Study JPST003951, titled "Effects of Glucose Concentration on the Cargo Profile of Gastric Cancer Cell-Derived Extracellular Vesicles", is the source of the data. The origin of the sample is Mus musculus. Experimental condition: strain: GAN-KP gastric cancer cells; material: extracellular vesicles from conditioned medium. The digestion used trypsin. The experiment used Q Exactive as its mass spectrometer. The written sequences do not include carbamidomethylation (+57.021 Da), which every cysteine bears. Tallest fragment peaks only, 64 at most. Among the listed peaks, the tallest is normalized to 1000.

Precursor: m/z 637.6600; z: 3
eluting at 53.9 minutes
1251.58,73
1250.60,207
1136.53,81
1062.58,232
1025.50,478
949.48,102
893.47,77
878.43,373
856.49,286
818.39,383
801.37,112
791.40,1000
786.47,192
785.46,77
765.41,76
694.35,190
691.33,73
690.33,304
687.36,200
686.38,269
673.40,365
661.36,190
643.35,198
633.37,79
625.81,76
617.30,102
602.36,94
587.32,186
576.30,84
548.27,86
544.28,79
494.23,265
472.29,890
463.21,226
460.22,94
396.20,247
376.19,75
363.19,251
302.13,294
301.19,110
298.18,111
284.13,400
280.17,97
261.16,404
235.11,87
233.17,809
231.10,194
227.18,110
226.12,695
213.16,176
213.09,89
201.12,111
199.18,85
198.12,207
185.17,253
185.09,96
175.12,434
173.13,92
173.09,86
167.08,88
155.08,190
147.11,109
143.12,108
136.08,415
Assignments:
ion	m/z
y1	147.11
y3	363.19
y4	494.23
y6	694.35
y7	791.40
y7++	396.20
y8	878.43
y9	1025.50
y11++	625.81
b2	261.16
b6	661.36
y3-H2O++	173.09
y10-NH3	1136.53
y11-NH3++	617.30
b5-H2O	544.28
b6-H2O	643.35
a2	233.17
a6	633.37
internal PSL-H2O	280.17
internal ATE-H2O	284.13
internal PSL	298.18
internal ATE	302.13
internal PQFS	460.22
Best candidate: FLATEVPQFSPSLMSEK
Probability correct: 99%
Close rivals: none
Chemical formula: C87H135N19O27S; Theoretical neutral mass: 1909.9496 Da; Mass error: +4.5 ppm; Intensity explained: 42%; Bonds covered: 9 of 16; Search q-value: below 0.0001; Precursor neutral mass: 1909.958 Da; Order not fixed by the main ion series: F1-L2, A3-V6, P7-Q8, S12-L13, S15-E16
Apparently also in the isolation window: EGETYYDVVAVVDPVTR (3+), giving y1 175.12, y4 472.29, y5 587.32, y6 686.38, y7 785.46, y8 856.49